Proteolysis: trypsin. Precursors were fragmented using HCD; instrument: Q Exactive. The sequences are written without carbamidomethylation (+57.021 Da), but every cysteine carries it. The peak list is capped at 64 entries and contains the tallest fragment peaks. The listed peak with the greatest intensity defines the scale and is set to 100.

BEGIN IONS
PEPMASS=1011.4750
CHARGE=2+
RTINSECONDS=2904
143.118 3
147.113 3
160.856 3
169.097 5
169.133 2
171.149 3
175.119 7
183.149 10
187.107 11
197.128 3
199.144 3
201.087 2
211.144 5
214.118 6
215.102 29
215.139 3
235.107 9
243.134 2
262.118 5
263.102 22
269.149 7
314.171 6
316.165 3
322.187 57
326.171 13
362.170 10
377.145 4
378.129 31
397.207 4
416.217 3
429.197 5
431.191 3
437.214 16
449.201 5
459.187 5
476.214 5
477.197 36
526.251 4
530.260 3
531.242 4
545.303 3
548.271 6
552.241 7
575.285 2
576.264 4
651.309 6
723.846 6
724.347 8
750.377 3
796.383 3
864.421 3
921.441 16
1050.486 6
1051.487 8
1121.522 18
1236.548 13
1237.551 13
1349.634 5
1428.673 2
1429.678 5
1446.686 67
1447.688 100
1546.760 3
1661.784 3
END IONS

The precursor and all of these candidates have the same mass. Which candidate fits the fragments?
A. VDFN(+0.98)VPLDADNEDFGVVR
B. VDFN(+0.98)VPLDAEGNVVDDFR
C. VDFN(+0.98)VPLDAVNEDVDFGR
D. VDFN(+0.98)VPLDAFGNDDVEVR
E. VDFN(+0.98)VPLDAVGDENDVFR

B, VDFN(+0.98)VPLDAEGNVVDDFR. Matched b and y ion counts: 11 for A, 18 for B, 11 for C, 11 for D and 12 for E.

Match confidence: 95%
Explained peaks: y1 (175.119), y2 (322.187), y3 (437.214), y4 (552.241), y5 (651.309), y6 (750.377), y7 (864.421), y8 (921.441), y9 (1050.486), y10 (1121.522), y11 (1236.548), y12 (1349.634), y13 (1446.686), y13 2+ (723.846), b2 (215.102), b3 (362.170), b4 (477.197), b5 (576.264), y13-H2O (1428.673), b4-H2O (459.187), a2 (187.107), a4 (449.201), a5 (548.271), int. VP-CO (169.133), int. VV-CO (171.149), int. PL-CO (183.149), int. VP (197.128), int. VV (199.144), int. AE (201.087), int. PL (211.144), int. NV (214.118), int. DF-CO (235.107), int. DF (263.102), int. VVD (314.171), int. PLD (326.171), int. DFN(+0.98) (378.129), int. PLDA (397.207), int. LDAE (429.197), int. PLDAE (526.251), y13 2+ 13C (724.347), y9 13C (1051.487), y11 13C (1237.551), y13 13C (1447.688)